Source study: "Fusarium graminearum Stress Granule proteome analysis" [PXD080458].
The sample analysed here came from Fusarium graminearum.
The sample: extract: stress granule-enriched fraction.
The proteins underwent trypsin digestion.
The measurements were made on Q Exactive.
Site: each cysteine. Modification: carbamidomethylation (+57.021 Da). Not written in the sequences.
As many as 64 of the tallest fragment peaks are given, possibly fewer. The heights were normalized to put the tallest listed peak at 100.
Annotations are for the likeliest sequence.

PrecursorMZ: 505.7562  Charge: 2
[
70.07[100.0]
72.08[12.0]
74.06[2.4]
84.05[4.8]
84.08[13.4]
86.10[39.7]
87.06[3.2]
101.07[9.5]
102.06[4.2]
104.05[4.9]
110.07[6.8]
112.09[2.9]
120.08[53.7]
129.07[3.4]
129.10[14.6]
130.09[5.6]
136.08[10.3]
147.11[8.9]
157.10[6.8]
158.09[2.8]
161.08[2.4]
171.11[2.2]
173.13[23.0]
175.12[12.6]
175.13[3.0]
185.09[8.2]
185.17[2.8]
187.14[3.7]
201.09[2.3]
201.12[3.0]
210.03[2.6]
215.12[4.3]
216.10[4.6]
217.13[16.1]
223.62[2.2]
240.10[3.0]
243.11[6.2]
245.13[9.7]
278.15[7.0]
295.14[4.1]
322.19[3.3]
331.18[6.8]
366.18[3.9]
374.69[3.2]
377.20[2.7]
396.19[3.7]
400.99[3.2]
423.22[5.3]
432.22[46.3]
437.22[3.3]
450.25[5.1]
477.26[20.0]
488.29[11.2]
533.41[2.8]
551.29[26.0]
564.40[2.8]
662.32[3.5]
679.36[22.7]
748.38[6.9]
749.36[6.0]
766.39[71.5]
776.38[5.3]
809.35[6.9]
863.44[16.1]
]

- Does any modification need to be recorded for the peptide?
  No, none to report.

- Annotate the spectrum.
    70.07 imm P
  766.39 y6
  120.08 imm F
  432.22 y7(2+)
  551.29 y4
  679.36 y5
  217.13 a2
  863.44 y7
  175.12 y1
  245.13 b2
  101.07 imm Q
  185.09 internal PS
  748.38 y6-18
  331.18 y5-18(2+)
  157.10 internal PS-28
  749.36 y6-17
  423.22 y7-18(2+)
  450.25 y3
  84.05 imm Q-17
  216.10 internal SQ
  322.19 y2
  374.69 y6-18(2+)
  112.09 imm R-17
  158.09 y1-17
  74.06 imm T

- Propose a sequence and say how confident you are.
  - FPSQTQFR, 0.99